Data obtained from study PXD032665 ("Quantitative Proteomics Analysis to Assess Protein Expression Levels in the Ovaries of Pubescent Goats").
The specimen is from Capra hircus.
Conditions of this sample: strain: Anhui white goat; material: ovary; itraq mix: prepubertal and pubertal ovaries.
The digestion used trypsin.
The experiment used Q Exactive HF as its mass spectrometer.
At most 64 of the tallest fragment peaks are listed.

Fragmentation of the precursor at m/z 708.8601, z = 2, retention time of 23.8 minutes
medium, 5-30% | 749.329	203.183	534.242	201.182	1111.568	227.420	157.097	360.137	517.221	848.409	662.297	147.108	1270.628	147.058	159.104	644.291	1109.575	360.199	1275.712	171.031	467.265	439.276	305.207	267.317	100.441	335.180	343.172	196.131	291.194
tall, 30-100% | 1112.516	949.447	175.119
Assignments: y1 (175.119), y3-NH3 (343.172), y3 (360.199), y4-NH3 (517.221), y4 (534.242), y5 (662.297), y6 (749.329), y7 (848.409), y8 (949.447)
Possible sequences:
1. [iTRAQ8plex]-YTVSQC[Propionamide]GQR [90%]
PTMs: an iTRAQ 8-plex tag on the N-terminus and propionamide on C6; Elemental formula: C52[13C]7H97N18[15N]O19S; Theoretical neutral mass: 1415.7134 Da; Precursor error: -5.5 ppm; Matched intensity: 34%; Bonds covered: 7 of 8; Taxon: Capra hircus